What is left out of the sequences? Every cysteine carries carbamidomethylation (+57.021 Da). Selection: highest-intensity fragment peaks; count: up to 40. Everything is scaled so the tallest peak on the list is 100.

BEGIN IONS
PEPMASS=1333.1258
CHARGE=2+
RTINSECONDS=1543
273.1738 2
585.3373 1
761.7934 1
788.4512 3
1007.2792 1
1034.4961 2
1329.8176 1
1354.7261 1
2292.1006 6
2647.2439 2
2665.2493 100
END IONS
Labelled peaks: [(788.4512, "y8"), (1354.7261, "y14"), (2292.1006, "y23"), (2665.2493, "prec")]
Peptide call: TNSAPQPEGDADQPPSPSTPPAGPPPR
Probability correct: 60%
Neutral mass: 2664.237 Da

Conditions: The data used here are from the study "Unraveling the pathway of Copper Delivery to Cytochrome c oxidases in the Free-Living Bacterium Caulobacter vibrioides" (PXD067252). Organism: Caulobacter vibrioides NA1000. The sample: strain: NA1000; material: whole cells. Digestion protease: trypsin. The instrument in this experiment was timsTOF Pro.